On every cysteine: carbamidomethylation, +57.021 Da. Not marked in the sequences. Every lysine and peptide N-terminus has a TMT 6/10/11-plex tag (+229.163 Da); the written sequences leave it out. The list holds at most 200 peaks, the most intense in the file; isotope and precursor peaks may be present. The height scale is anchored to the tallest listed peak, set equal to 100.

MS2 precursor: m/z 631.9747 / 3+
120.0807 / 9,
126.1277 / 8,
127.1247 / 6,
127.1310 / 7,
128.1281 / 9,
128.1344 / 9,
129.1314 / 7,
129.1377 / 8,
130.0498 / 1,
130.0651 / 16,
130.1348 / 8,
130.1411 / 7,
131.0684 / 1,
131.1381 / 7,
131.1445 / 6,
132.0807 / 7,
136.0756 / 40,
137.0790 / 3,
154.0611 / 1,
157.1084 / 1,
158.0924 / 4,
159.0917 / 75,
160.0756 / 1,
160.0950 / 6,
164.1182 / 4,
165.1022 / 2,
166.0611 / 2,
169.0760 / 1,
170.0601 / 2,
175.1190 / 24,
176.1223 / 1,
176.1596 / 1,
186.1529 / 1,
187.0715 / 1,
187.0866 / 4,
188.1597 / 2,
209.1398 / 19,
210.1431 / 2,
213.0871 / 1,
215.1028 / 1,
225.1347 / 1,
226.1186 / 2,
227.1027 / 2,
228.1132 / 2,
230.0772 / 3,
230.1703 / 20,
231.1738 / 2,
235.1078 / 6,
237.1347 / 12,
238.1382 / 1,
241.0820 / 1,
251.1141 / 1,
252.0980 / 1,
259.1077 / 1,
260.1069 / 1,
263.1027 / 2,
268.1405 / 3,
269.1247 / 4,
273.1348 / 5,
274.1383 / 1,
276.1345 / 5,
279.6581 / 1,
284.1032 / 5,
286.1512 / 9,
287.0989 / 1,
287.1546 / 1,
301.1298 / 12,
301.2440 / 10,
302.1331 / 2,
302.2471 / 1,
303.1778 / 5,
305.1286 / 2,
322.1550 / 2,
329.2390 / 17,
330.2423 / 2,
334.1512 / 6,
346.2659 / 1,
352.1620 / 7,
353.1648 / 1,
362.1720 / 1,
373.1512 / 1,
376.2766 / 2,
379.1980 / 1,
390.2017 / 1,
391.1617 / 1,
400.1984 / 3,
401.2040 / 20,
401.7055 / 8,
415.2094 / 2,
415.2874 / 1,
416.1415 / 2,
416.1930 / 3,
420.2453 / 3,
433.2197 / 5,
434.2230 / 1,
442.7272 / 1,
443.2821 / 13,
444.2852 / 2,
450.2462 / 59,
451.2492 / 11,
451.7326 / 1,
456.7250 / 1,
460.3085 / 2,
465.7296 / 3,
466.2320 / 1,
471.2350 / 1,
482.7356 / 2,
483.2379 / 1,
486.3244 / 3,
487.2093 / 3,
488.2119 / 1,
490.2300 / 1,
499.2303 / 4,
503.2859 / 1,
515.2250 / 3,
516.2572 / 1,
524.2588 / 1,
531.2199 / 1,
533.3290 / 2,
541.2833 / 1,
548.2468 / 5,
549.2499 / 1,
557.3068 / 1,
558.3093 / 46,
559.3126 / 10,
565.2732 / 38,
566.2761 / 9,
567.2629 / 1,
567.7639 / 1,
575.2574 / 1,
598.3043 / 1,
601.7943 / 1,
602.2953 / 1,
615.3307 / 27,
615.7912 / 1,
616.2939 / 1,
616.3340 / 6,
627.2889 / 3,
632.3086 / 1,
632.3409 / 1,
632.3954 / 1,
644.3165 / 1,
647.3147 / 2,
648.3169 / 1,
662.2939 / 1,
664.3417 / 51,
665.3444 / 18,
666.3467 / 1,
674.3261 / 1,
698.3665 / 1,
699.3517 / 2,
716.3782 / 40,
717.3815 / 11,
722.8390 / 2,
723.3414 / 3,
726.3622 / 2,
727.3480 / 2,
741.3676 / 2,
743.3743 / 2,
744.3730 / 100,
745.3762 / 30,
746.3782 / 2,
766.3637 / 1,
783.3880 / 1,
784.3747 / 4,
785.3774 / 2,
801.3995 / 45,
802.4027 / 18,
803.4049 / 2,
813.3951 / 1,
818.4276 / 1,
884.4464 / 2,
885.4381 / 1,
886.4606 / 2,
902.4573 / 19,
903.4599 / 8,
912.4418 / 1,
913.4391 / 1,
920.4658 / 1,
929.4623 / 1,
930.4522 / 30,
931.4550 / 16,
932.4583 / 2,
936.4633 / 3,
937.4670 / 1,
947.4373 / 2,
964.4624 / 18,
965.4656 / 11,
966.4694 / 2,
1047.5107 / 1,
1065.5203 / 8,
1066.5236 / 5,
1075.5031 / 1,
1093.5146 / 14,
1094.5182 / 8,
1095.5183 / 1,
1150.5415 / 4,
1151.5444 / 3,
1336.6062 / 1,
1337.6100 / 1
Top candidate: VNDGEWYHVDFQR
Conf.: very high, 99%
Runners-up: none
Modifications: only the fixed ones; Molecular formula: C83[13C]4H121N22[15N]O25; Calculated mass: 1892.9009 Da; Precursor mass error: +0.7 ppm; Explained intensity: 89%; Cleavages seen: 12 of 12; Order not fixed by the main ion series: none
Peak identities: 744.37 [b5+], 159.09 [W immonium], 450.25 [y3+], 664.34 [y5+], 558.31 [b3+], 801.40 [y6+], 136.08 [Y immonium], 716.38 [a5+], 565.27 [y4+], 930.45 [b6+], 745.38 [b5+ 13C], 615.33 [b4+], 175.12 [y1+], 401.20 [y6++], 230.17 [cleaved tag], 902.46 [a6+], 209.14 [int(HV-CO)], 802.40 [y6+ 13C], 964.46 [y7+], 665.34 [y5+ 13C], 329.24 [b1+], 931.46 [b6+ 13C], 1093.51 [b7+], 443.28 [b2+], 237.13 [int(HV)], 301.13 [int(YH)], 717.38 [a5+ 13C], 451.25 [y3+ 13C], 965.47 [y7+ 13C], 301.24 [a1+], 559.31 [b3+ 13C], 566.28 [y4+ 13C], 128.13 [tag reporter], 120.08 [F immonium], 128.13 [tag reporter], 286.15 [y2-NH3+], 1094.52 [b7+ 13C], 903.46 [a6+ 13C], 1065.52 [a7+], 129.14 [tag reporter], 401.71 [y6++ 13C], 126.13 [tag reporter], 130.13 [tag reporter], 129.13 [tag reporter], 352.16 [int(HVD)], 127.13 [tag reporter], 131.14 [tag reporter], 130.14 [tag reporter], 131.14 [tag reporter], 160.10 [W immonium 13C], 127.12 [tag reporter], 235.11 [int(DF-CO)], 616.33 [b4+ 13C], 433.22 [y3-NH3+], 273.13 [int(YH-CO)], 276.13 [int(FQ)], 303.18 [y2+], 1066.52 [a7+ 13C], 548.25 [y4-NH3+], 158.09 [y1-NH3+], 784.37 [y6-NH3+], 1150.54 [y8+], 499.23 [int(HVDF)], 487.21 [int(WYH)], 1151.54 [y8+ 13C], 137.08 [Y immonium 13C], 400.20 [int(YHV)], 723.34 [b10++ 13C], 230.08 [int(ND)], 515.23 [int(YHVD)], 722.84 [b10++], 647.31 [y5-NH3+], 785.38 [y6-NH3+ 13C], 726.36 [b5-H2O+], 330.24 [b1+ 13C], 302.13 [int(YH) 13C], 746.38 [b5+ 13C2], 932.46 [b6+ 13C2], 444.29 [b2+ 13C], 263.10 [int(DF)], 966.47 [y7+ 13C2], 231.17 [cleaved tag 13C], 210.14 [int(HV-CO) 13C], 803.40 [y6+ 13C2], 416.14 [int(NDGE)], 482.74 [y7++], 947.44 [y7-NH3+], 727.35 [b5-NH3+], 567.26 [y8-NH3++], 434.22 [y3-NH3+ 13C], 362.17 [int(VDF)], 391.16 [int(DFQ)], 615.79 [b8++], 549.25 [y4-NH3+ 13C], 666.35 [y5+ 13C2], 176.12 [y1+ 13C], 415.29 [a2+], 287.10 [int(NDG)], 483.24 [y7++ 13C], 302.25 [a1+ 13C], 541.28 [b3-NH3+], 488.21 [int(WYH) 13C], 598.30 [b4-NH3+], 215.10 [int(VD)], 567.76 [y8-NH3++ 13C], 187.07 [int(GE)], 373.15 [int(GEW)], 238.14 [int(HV) 13C], 616.29 [b8++ 13C], 490.23 [int(VDFQ)], 783.39 [y6-H2O+], 157.11 [y1-H2O+], 353.16 [int(HVD) 13C], 287.15 [y2-NH3+ 13C], 1337.61 [y10+ 13C], 274.14 [int(YH-CO) 13C], 1095.52 [b7+ 13C2], 648.32 [y5-NH3+ 13C], 912.44 [b6-H2O+], 913.44 [b6-H2O+ 13C], 1075.50 [b7-H2O+], 1336.61 [y10+]

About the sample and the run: The biological source of the sample is Rattus norvegicus. Sample conditions: material: whole brain. Enzymatic digestion was performed using trypsin. Instrument: Orbitrap Fusion, HCD.